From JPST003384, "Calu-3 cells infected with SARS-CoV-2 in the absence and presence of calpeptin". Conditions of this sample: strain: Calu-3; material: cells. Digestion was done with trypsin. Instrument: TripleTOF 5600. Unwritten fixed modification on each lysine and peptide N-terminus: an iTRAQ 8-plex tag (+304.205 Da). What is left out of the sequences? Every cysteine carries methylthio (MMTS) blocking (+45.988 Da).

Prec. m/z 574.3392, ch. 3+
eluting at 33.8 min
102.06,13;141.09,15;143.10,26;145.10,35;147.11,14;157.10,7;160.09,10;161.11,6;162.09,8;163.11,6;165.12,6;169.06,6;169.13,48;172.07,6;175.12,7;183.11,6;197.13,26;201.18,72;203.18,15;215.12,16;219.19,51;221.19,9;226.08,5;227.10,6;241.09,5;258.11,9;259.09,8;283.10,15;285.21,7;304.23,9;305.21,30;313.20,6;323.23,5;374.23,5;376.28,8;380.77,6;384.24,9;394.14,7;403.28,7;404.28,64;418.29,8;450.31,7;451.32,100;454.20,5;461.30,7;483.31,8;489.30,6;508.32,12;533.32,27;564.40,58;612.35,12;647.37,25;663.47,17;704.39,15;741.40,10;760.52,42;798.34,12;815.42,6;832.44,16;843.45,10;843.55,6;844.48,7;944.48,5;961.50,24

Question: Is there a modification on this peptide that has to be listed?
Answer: Negative.

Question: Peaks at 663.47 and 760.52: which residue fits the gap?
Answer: With a residue mass of 97.05, proline (P) matches the gap of 97.05.

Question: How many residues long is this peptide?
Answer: Peptide length = 10 residues.

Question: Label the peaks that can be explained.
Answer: 451.32 is y1 +K, 564.40 is y2 +I, 663.47 is y3 +V, 760.52 is y4 +P, 380.77 is y4^2, 404.28 is b1 +V, 533.32 is b2 +E, 647.37 is b3 +N, 704.39 is b4 +G, 832.44 is b5 +Q, 961.50 is b6 +E, 815.42 is b5-NH3, 944.48 is b6-NH3, 376.28 is a1, 305.21 is whole tag

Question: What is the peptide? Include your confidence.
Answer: VENGQEPVIK
Confidence in the match: 99%
Alternative assignments: none

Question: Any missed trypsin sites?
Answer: None.

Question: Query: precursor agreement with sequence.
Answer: The calculated m/z comes out at 574.3400, for an error of -1.3 ppm.